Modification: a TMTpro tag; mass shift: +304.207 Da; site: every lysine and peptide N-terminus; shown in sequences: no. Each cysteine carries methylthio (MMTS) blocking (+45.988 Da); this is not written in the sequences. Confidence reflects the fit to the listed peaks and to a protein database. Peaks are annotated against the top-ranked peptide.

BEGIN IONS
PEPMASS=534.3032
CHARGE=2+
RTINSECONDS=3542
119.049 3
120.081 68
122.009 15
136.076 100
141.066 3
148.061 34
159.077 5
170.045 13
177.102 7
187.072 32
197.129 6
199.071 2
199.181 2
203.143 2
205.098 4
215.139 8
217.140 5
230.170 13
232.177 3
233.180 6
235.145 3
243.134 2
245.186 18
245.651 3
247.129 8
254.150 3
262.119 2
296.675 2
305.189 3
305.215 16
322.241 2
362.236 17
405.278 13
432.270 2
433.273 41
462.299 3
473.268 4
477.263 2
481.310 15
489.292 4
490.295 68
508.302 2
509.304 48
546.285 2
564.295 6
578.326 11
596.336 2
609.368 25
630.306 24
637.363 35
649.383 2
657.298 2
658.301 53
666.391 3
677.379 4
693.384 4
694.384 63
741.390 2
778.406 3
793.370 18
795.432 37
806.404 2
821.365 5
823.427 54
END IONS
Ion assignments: y2 +LL at 245.186 | b1 +Q at 433.273 | b2 +G at 490.295 | b3 +F at 637.363 | b4 +G at 694.384 | b5 +E at 823.427 | b2-NH3 at 473.268 | b5-NH3 at 806.404 | a1 at 405.278 | a2 at 462.299 | a3 at 609.368 | a4 at 666.391 | a5 at 795.432 | int. GE-CO at 159.077 | int. GF-CO at 177.102 | int. GE at 187.072 | int. GF at 205.098 | int. EL-CO at 215.139 | int. EL at 243.134 | int. GFG at 262.119 | immonium F at 120.081 | tag ion at 305.215
Call: QGFGELL
Certainty: 90%
Could also be: none close
Mass error: -6.1 ppm
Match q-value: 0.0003
Source protein: DNA repair nuclease/redox regulator APEX1 (APEX1, P27695)
Protein positions: 238-244
Organism: Homo sapiens
Specificity: one end was not made by the enzyme
Order taken from the database: none

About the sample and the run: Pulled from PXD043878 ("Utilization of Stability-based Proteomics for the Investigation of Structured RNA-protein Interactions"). Origin (species): Homo sapiens. Sample details: strain: LNCaP; material: nuclear lysate. Cleaved with trypsin. Data were collected with HCD fragmentation on Orbitrap Exploris 480.